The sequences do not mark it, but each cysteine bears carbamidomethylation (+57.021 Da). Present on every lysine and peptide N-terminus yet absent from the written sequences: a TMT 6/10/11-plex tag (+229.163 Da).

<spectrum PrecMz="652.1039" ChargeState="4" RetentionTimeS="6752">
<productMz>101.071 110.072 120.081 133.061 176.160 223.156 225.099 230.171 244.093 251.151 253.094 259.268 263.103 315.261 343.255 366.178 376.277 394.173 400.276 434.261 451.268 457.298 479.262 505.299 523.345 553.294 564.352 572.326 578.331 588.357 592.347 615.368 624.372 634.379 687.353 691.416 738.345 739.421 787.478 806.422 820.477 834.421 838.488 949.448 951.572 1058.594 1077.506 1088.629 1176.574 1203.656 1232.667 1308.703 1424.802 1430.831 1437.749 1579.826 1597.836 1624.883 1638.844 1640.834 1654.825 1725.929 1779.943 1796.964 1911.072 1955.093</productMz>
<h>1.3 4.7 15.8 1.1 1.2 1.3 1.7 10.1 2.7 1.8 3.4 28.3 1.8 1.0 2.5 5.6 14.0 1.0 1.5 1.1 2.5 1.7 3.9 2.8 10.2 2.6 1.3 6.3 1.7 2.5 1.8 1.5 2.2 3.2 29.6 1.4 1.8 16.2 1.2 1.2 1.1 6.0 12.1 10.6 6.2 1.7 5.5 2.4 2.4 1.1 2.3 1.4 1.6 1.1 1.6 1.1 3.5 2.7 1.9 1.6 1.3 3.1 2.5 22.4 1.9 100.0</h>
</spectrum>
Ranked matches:
- LGGDDFDQVIIDHLVSEFK: confident
Monoisotopic mass: 2604.3841 Da | Error: +0.9 ppm | Cleavages seen: 16 of 18 | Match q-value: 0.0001 | Protein: Chaperone protein DnaK (dnaK, P17820) | Position in protein: 197-215
Fragment ions: 376.277 [y(1)+], 523.345 [y(2)+], 739.421 [y(4)+], 838.488 [y(5)+], 951.572 [y(6)+], 1088.629 [y(7)+], 1203.656 [y(8)+], 343.255 [b(1)+], 400.276 [b(2)+], 457.298 [b(3)+], 572.326 [b(4)+], 687.353 [b(5)+], 834.421 [b(6)+], 949.448 [b(7)+], 1077.506 [b(8)+], 1176.574 [b(9)+], 1654.825 [b(13)+], 634.379 [y(3)-H2O+], 820.477 [y(5)-H2O+], 315.261 [a(1)+], 806.422 [a(6)+], 366.178 [int. IDH], 479.262 [int. IIDH], 101.071 [Q immonium], 110.072 [H immonium], 120.081 [F immonium], 230.171 [whole tag]

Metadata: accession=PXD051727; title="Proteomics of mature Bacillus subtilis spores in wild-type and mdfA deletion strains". The sample was prepared from Bacillus subtilis PY79. Conditions of this sample: strain: PY79; material: mature spores; extract: high pH reversed-phase peptide fraction; fraction: 4. Proteolytic enzyme: trypsin. Mass spectrometer used: Orbitrap Fusion.